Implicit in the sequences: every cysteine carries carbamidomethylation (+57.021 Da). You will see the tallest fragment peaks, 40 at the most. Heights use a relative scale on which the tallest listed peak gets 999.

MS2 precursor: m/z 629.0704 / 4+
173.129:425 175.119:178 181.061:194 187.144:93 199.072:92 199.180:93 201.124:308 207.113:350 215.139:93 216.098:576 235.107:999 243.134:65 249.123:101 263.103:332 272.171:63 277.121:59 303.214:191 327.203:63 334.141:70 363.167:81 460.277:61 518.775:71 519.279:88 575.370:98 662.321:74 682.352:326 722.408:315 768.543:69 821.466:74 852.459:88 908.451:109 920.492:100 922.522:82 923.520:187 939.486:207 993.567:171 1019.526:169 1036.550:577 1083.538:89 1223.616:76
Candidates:
1. ISFELMREPCITPSGITYDRK, probability 0.90
Modified residues: only the fixed ones
Molecular formula: C110H177N29O34S2
Calculated mass: 2512.2454 Da
Share of listed intensity explained: 32%
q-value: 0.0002
From protein: E3 ubiquitin-protein ligase CHIP (Stub1, Q9WUD1)
Protein positions: 236-256
Protein's organism: Mus musculus
Measured neutral mass: 2512.252 Da
Annotation: 173.129 (a(2)), 201.124 (b(2)), 303.214 (y(2)), 518.775 (y(9)^2), 519.279 (y(9)^2 13C), 682.352 (y(5)), 852.459 (y(7)), 939.486 (y(8)), 1036.550 (y(9)), 1083.538 (y(18)^2)

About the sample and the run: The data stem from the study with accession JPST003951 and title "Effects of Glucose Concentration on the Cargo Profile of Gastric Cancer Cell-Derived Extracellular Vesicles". Organism of origin: Mus musculus. Experimental condition: strain: GAN-KP gastric cancer cells; material: extracellular vesicles from conditioned medium. Cleavage enzyme: trypsin. Measured on Q Exactive.